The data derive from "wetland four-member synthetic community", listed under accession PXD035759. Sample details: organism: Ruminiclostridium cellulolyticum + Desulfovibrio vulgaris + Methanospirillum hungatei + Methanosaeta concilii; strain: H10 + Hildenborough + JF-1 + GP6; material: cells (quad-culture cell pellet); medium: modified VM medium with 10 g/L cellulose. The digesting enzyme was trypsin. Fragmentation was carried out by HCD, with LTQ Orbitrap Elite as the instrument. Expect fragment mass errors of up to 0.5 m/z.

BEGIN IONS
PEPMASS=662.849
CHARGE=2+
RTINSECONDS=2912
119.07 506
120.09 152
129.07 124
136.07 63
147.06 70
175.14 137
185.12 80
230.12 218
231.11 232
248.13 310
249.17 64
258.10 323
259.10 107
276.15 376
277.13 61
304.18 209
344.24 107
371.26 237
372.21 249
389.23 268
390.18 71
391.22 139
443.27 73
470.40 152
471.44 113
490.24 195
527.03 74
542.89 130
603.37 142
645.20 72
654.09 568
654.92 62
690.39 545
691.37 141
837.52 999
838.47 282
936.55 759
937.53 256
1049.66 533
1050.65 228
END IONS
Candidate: QFIVFSLGEER (confident)
Formula: C61H93N15O18 | Calculated mass: 1323.6823 Da | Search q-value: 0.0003 | Residues the ladder does not order: Q1-F2, G8-E9
Peak identities:
immonium F	120.09
y1+	175.14
a2+	248.13
b2-H2O+	258.10
b2+	276.15
y2+	304.18
b3-H2O+	371.26
b3-NH3+	372.21
b3+	389.23
b3+ iso1	390.18
b4-H2O+	470.40
y4+	490.24
y5+	603.37
precursor-H2O++	654.09
y6+	690.39
y6+ iso1	691.37
y7+	837.52
y7+ iso1	838.47
y8+	936.55
y8+ iso1	937.53
y9+	1049.66
y9+ iso1	1050.65